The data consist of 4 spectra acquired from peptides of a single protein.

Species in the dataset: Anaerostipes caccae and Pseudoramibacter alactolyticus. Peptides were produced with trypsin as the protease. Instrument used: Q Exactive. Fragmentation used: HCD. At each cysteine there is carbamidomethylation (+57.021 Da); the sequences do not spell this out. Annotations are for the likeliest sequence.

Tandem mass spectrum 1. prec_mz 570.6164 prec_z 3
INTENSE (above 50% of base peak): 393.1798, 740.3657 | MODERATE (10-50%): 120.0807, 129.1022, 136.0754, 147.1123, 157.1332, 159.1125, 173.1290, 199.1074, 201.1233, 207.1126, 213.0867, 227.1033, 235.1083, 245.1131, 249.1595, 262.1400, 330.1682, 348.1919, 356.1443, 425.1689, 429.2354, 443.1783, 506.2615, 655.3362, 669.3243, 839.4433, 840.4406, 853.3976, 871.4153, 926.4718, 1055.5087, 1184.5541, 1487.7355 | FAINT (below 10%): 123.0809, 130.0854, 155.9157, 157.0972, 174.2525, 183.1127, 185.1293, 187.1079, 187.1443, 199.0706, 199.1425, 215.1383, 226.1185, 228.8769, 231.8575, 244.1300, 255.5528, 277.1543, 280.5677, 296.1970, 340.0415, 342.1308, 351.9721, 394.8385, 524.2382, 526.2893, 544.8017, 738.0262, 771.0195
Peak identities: 147.1123 = y1+ +K, 262.1400 = y2+ +D, 393.1798 = y3+ +M, 506.2615 = y4+ +I, 669.3243 = y5+ +Y, 740.3657 = y6+ +A, 839.4433 = y7+ +V, 926.4718 = y8+ +S, 1055.5087 = y9+ +E, 1184.5541 = y10+ +E, 201.1233 = b2+ +VT, 429.2354 = b4+ +LD, 526.2893 = b5+ +P, 655.3362 = b6+ +E, 871.4153 = b8+ +ES, 129.1022 = y1-H2O+, 130.0854 = y1-NH3+, 244.1300 = y2-H2O+, 245.1131 = y2-NH3+, 183.1127 = b2-H2O+, 296.1970 = b3-H2O+, 853.3976 = b8-H2O+, 173.1290 = a2+, 159.1125 = SV-CO internal, 187.1079 = SV internal, 187.1443 = TL-CO internal, 199.1074 = PE-CO internal, 207.1126 = AY-CO internal, 213.0867 = DP internal, 215.1383 = TL internal, 227.1033 = PE internal, 235.1083 = AY internal, 249.1595 = YI-CO internal, 277.1543 = YI internal, 330.1682 = TLD internal, 342.1308 = DPE internal, 348.1919 = AYI internal, 356.1443 = PEE internal, 443.1783 = PEES internal, 136.0754 = immonium Y
Candidates: {"VTLDPEESVAYIMDK": "99%"}

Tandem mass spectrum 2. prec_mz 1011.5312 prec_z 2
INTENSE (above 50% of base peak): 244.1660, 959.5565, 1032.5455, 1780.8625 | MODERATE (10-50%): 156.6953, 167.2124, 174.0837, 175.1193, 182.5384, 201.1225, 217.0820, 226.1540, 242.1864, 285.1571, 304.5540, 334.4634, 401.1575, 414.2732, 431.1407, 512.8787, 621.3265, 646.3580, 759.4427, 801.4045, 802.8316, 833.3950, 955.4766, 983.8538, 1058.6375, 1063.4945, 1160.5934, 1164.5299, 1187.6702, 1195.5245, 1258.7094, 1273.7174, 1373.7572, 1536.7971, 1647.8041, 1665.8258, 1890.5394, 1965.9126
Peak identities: 244.1660 = y2+ +PK, 414.2732 = y4+ +GL, 646.3580 = y6+ +TM, 759.4427 = y7+ +L, 959.5565 = y9+ +TV, 1058.6375 = y10+ +V, 1187.6702 = y11+ +E, 1258.7094 = y12+ +A, 1536.7971 = y14+ +YD, 1780.8625 = y16+ +DE, 242.1864 = b2+ +LK, 1063.4945 = b9+, 1164.5299 = b10+ +T, 1665.8258 = b15+, 833.3950 = b15++, 226.1540 = y2-H2O+, 1647.8041 = b15-H2O+, 201.1225 = VT internal
Candidates: {"LKDEYDAEVTVLTMGLPK": "99%"}

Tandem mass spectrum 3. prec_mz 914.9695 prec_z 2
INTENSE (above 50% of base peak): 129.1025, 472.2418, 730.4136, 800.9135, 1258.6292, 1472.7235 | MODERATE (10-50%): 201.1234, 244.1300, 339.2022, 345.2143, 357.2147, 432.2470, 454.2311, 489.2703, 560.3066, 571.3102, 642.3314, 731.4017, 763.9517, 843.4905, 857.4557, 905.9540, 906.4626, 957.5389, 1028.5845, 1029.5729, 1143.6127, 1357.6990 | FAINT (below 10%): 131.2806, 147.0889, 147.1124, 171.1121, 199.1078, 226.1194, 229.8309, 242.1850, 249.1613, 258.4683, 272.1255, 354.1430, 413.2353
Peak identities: 147.1124 = y1+ +K, 345.2143 = y3+ +PT, 432.2470 = y4+ +S, 489.2703 = y5+ +G, 560.3066 = y6+ +A, 730.4136 = y8+ +GL, 843.4905 = y9+ +I, 957.5389 = y10+ +N, 1028.5845 = y11+ +A, 1143.6127 = y12+ +D, 1258.6292 = y13+ +D, 1357.6990 = y14+ +V, 1472.7235 = y15+ +D, 800.9135 = y16++ +K, 857.4557 = y17++ +L, 357.2147 = b3+ +DLK, 472.2418 = b4+ +D, 571.3102 = b5+ +V, 129.1025 = y1-H2O+, 339.2022 = b3-H2O+, 454.2311 = b4-H2O+, 201.1234 = a2+, 906.4626 = parent-NH3++, 171.1121 = IG internal, 199.1078 = PT internal, 242.1850 = LK internal, 244.1300 = KD internal
Candidates: {"DLKDVDDANIGLAGSPTK": "99%"}

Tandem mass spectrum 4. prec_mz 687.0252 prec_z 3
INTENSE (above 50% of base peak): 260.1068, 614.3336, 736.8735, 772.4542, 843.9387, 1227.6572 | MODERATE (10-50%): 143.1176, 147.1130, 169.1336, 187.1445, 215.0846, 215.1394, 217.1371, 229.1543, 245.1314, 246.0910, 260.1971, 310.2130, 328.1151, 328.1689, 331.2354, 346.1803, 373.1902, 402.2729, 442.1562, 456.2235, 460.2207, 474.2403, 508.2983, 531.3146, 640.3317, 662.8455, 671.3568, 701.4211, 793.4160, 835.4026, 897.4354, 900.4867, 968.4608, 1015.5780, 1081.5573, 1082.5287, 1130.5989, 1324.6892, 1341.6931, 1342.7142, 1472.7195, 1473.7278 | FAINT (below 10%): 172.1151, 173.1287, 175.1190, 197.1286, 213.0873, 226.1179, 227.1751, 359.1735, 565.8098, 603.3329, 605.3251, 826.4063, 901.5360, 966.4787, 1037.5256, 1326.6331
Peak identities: 147.1130 = y1+ +K, 260.1971 = y2+ +L, 331.2354 = y3+ +A, 402.2729 = y4+ +A, 531.3146 = y5+ +E, 701.4211 = y7+ +GL, 772.4542 = y8+ +A, 1015.5780 = y10+ +DK, 508.2983 = y10++, 1130.5989 = y11+ +D, 565.8098 = y11++, 1227.6572 = y12+ +P, 614.3336 = y12++, 1341.6931 = y13+ +N, 671.3568 = y13++, 1472.7195 = y14+ +M, 736.8735 = y14++, 793.4160 = y15++ +I, 843.9387 = y16++ +T, 900.4867 = y17++ +L, 260.1068 = b3+ +GAM, 373.1902 = b4+ +L, 474.2403 = b5+ +T, 605.3251 = y12-H2O++, 1324.6892 = y13-NH3+, 662.8455 = y13-NH3++, 456.2235 = b5-H2O+, 187.1445 = LT-CO internal, 197.1286 = LT-H2O internal, 213.0873 = PD internal, 215.1394 = LT internal, 217.1371 = ML-CO internal, 245.1314 = ML internal, 246.0910 = MN internal, 328.1151 = PDD internal, 328.1689 = MLT-H2O internal, 346.1803 = MLT internal, 359.1735 = IMN internal, 442.1562 = NPDD internal, 460.2207 = TIMN internal, 1473.7278 = y14+ isotope
Candidates: {"GAMLTIMNPDDKAGLEAALK": "99%"}

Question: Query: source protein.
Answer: Electron transfer flavoprotein small subunit (ANACAC_00252, B0M9N0, Anaerostipes caccae).

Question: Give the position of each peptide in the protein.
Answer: GAMLTIMNPDDKAGLEAALK (28-47), LKDEYDAEVTVLTMGLPK (48-65), DLKDVDDANIGLAGSPTK (206-223), VTLDPEESVAYIMDK (239-253).

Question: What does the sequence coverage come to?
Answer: Residues covered: 71; residues in the protein: 260; coverage: 27%.